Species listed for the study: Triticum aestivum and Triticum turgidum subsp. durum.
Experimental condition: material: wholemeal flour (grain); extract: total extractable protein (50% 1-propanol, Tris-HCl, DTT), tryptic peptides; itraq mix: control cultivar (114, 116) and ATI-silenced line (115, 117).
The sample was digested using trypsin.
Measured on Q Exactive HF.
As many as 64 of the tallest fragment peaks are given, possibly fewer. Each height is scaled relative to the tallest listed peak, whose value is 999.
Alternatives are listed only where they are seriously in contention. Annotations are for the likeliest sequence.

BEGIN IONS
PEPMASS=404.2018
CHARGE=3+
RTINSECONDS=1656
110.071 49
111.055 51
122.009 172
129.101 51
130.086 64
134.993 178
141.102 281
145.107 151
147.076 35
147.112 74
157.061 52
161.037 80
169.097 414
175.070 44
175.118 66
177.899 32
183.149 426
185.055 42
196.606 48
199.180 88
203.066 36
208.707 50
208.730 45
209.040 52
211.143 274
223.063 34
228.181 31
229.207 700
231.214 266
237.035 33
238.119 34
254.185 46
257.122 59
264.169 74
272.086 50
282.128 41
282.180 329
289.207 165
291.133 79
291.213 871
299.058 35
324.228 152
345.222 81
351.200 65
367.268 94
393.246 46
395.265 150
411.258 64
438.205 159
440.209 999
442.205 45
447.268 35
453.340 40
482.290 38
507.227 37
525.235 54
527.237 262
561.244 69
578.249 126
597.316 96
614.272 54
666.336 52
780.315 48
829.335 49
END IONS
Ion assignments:
* 291.213 = y1 +K(itraq4)
* 440.209 = y2 +C(mmts)
* 527.237 = y3 +S
* 614.272 = y4 +S
* 169.097 = b2 +AP
* 282.180 = b3 +I
* 395.265 = b4 +L
* 482.290 = b5 +S
* 597.316 = b6 +D
* 264.169 = b3-H2O
* 666.336 = b7-H2O
* 141.102 = a2
* 254.185 = a3
* 367.268 = a4
* 147.076 = int(SS-CO)
* 157.061 = int(SS-H2O)
* 175.070 = int(SS)
* 183.149 = int(PI-CO)
* 185.055 = int(SD-H2O)
* 203.066 = int(SD)
* 209.040 = int(SC(mmts)-CO)
* 211.143 = int(PI)
* 237.035 = int(SC(mmts))
* 324.228 = int(PIL)
* 411.258 = int(PILS)
* 145.107 = tag ion
Sequence: APILSDSSC(mmts)K(itraq4)
Match probability: 0.99
Modified residues: methylthio (MMTS) blocking on C9 and an iTRAQ 4-plex tag on K10; Elemental formula: C47[13C]3H87N12[15N]O17S2; Calculated mass: 1209.5855 Da; Mass error: -1.6 ppm; Matched intensity: 60%; Backbone bonds with an ion: 8 of 9; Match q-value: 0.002; Measured neutral mass: 1209.584 Da; Residues whose order the peaks leave open: A1-P2